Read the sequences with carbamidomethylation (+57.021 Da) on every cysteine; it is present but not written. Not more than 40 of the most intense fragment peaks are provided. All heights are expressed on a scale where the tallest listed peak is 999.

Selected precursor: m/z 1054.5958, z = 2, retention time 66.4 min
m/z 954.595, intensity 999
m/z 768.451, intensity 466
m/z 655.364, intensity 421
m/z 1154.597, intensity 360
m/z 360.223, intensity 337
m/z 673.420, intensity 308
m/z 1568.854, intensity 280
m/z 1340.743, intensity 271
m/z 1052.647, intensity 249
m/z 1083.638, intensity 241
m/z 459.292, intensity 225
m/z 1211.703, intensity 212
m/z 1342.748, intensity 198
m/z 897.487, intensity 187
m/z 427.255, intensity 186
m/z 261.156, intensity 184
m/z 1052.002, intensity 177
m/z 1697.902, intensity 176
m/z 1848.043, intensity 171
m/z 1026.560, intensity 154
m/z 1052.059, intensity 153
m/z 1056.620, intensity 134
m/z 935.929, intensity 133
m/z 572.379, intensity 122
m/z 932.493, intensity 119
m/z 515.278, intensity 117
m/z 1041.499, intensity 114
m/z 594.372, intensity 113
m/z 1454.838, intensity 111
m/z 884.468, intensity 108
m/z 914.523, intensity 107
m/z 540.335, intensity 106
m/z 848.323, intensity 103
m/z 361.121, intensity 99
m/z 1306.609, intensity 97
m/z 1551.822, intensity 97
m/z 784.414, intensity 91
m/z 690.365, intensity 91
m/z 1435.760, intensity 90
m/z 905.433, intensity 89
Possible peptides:
* LIIAEDIEQEPLATLVVNK, probability 0.50
* LILAEDIEQEPLATLVVNK, probability 0.50
Leucine and isoleucine cannot be told apart here.
Precursor neutral mass: 2107.177 Da
Peak labels for the first candidate:
* 261.156 = y2
* 360.223 = y3
* 459.292 = y4
* 572.379 = y5
* 673.420 = y6
* 954.595 = y9
* 1083.638 = y10
* 1211.703 = y11
* 1340.743 = y12
* 1568.854 = y14
* 1697.902 = y15
* 540.335 = b5
* 655.364 = b6
* 768.451 = b7
* 897.487 = b8
* 1154.597 = b10
* 1435.760 = b13
* 1848.043 = b17
* 1551.822 = y14-NH3
* 932.493 = y17-H2O²⁺
* 427.255 = IIAE internal

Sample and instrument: The sample material stems from Arabidopsis thaliana. The sample: extract: IgG bead affinity purification, in-gel tryptic digest. Proteolytic enzyme: trypsin. Instrument | maXis.